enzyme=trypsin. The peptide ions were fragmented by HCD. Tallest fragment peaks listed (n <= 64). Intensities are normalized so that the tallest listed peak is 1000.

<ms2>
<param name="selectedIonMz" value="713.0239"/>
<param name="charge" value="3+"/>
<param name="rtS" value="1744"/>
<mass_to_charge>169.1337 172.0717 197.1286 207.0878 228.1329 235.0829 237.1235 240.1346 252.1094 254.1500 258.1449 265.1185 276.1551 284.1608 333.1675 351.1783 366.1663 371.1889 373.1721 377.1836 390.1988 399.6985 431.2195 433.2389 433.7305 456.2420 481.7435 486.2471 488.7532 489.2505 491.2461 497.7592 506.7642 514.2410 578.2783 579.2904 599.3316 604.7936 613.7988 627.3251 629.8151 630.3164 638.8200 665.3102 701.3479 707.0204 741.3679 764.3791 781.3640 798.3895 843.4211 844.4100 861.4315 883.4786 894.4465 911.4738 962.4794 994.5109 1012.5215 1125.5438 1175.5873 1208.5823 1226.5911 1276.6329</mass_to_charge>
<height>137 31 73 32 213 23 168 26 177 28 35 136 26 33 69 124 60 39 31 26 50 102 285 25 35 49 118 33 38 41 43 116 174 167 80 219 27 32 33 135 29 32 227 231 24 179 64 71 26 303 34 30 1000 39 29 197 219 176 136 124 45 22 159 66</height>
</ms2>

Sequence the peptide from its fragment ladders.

Given a precursor m/z of 713.0239 and a charge of 3+, the neutral mass equals 2136.050 Da.

Starting from water plus a proton (19.018), the y series reads from the C-terminus:
y2 276.1551: +257.1373 = perhaps E + K, or R + T (order unknown)
y3 390.1988: +114.0437 = N
y4 491.2461: +101.0473 = T
y5 578.2783: +87.0322 = S
y6 665.3102: +87.0319 = S
y7 764.3791: +99.0689 = V
y8 861.4315: +97.0524 = P
y9 962.4794: +101.0479 = T
y10 1125.5438: +163.0644 = Y
y11 1226.5911: +101.0473 = T
Last y ion to MH+: 910.47 = a stretch of undetermined residues

b series, reading in from the N-terminus, initial value a proton (1.007):
b2 252.1094: +251.1021 = perhaps H + N (order unknown)
b3 351.1783: +99.0689 = V
b4 514.2410: +163.0627 = Y
b5 627.3251: +113.0841 = L/I
b6 741.3679: +114.0428 = N
b7 798.3895: +57.0216 = G
b8 911.4738: +113.0843 = L/I
b9 1012.5215: +101.0477 = T
b10 1175.5873: +163.0658 = Y
b11 1276.6329: +101.0456 = T

So far the sequence reads [251.1021 Da]VYLNGLTYTPVSSTN[257.1373 Da], with masses in place of the unread parts. L stands for leucine or isoleucine, which have the same mass.

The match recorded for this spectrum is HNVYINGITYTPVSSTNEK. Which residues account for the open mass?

HN weighs 251.102, for the gap of 251.1021.
EK weighs 257.138, for the gap of 257.1373.
Its calculated mass is 2136.049 Da, and the precursor gives 2136.050.

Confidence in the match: 0.99
Explained peaks: 169.1337 is int(PV-28), 172.0717 is int(NG), 197.1286 is int(PV), 228.1329 is int(IN), 235.0829 is b_2-17, 237.1235 is y_4-18(2+), 252.1094 is b_2, 258.1449 is y_2-18, 265.1185 is int(TY), 276.1551 is y_2, 284.1608 is int(PVS), 333.1675 is b_3-18, 351.1783 is b_3, 366.1663 is int(TYT), 371.1889 is b_6(2+), 373.1721 is y_3-17, 377.1836 is int(NVY), 390.1988 is y_3, 399.6985 is b_7(2+), 431.2195 is y_8(2+), 456.2420 is b_8(2+), 481.7435 is y_9(2+), 486.2471 is a_4, 491.2461 is y_4, 497.7592 is b_9-18(2+), 506.7642 is b_9(2+), 514.2410 is b_4, 578.2783 is y_5, 579.2904 is b_10-18(2+), 599.3316 is a_5, 604.7936 is y_11-18(2+), 613.7988 is y_11(2+), 627.3251 is b_5, 629.8151 is b_11-18(2+), 630.3164 is b_11-18(2+) iso1, 638.8200 is b_11(2+), 665.3102 is y_6, 707.0204 is precursor-18(3+), 741.3679 is b_6, 764.3791 is y_7, 781.3640 is b_7-17, 798.3895 is b_7, 843.4211 is y_8-18, 844.4100 is y_8-17, 861.4315 is y_8, 883.4786 is a_8, 894.4465 is b_8-17, 911.4738 is b_8, 962.4794 is y_9, 994.5109 is b_9-18, 1012.5215 is b_9, 1125.5438 is y_10, 1175.5873 is b_10, 1208.5823 is y_11-18, 1226.5911 is y_11, 1276.6329 is b_11